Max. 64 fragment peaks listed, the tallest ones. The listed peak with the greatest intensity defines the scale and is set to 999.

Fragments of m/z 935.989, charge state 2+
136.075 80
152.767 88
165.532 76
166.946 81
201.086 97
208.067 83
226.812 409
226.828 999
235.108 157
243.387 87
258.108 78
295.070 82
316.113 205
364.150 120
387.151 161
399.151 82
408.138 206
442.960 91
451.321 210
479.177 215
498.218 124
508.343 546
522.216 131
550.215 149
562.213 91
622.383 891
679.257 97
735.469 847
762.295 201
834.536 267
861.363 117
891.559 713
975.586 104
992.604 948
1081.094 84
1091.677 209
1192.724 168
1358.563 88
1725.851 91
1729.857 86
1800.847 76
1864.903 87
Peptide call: AYEDAETVTGVINGK[TMTpro] (99%)
Modified residues: a TMTpro tag on K15; Molecular formula: C75[13C]7H132N18[15N]2O29; Theoretical neutral mass: 1869.9645 Da; Matched intensity: 69%; Bond coverage: 13 of 14; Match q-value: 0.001; Precursor neutral mass: 1869.963 Da; Residues the ladder does not order: A1-Y2
Peaks accounted for: Y immonium 136.075 | int AE 201.086 | b2 235.108 | int EDA 316.113 | b3 364.150 | int YED 408.138 | y1 451.321 | b4 479.177 | y2 508.343 | a5 522.216 | b5 550.215 | y3 622.383 | b6 679.257 | y4 735.469 | b7-H2O 762.295 | y5 834.536 | b8-H2O 861.363 | y6 891.559 | y7-NH3 975.586 | y7 992.604 | y8 1091.677 | y9 1192.724

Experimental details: Protease for the digest: trypsin. Spectra were acquired on Orbitrap Fusion Lumos.